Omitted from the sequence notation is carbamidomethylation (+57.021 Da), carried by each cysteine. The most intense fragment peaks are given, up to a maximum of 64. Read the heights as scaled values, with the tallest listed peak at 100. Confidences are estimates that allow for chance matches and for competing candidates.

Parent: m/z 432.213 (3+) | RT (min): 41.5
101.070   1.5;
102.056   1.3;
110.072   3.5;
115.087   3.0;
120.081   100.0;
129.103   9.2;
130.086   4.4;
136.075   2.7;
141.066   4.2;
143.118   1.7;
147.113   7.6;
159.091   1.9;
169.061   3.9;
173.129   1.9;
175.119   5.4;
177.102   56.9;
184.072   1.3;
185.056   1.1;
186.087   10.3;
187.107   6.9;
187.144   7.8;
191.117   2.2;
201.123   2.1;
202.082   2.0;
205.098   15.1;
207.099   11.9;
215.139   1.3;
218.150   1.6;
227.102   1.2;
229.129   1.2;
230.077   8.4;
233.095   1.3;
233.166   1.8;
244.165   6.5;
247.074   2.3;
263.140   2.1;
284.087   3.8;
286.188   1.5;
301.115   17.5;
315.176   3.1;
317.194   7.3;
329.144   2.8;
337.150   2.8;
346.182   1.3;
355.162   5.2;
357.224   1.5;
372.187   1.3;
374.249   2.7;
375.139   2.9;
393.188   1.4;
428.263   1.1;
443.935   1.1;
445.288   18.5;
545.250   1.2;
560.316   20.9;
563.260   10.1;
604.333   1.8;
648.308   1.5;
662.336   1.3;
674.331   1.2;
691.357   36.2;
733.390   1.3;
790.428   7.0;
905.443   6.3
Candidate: GFANDVMDAARK, 0.99
Formula: C54H87N17O18S | Calculated mass: 1293.6136 Da | Share of listed intensity explained: 72% | Bond coverage: 8 of 11 | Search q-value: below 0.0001 | Observed mass: 1293.617 Da | Order taken from the database: G1-F2, A3-N4, A10-R11
Peak labels: imm F = 120.081, y1-H2O = 129.103, y1-NH3 = 130.086, y1 = 147.113, a2 = 177.102, internal AN = 186.087, internal ND-CO = 202.082, b2 = 205.098, internal ND = 230.077, internal MD = 247.074, y2-NH3 = 286.188, internal AND = 301.115, internal NDV = 329.144, y6 2+ = 346.182, y3-NH3 = 357.224, y3 = 374.249, y4-NH3 = 428.263, y4 = 445.288, y5 = 560.316, y6-NH3 = 674.331, y6 = 691.357, y7 = 790.428, y8 = 905.443

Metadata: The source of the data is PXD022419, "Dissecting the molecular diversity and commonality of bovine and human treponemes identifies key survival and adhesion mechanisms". Sample conditions: material: cell pellet. The protein sample was treated with trypsin for digestion. The mass spectrometer used for acquisition was Q Exactive.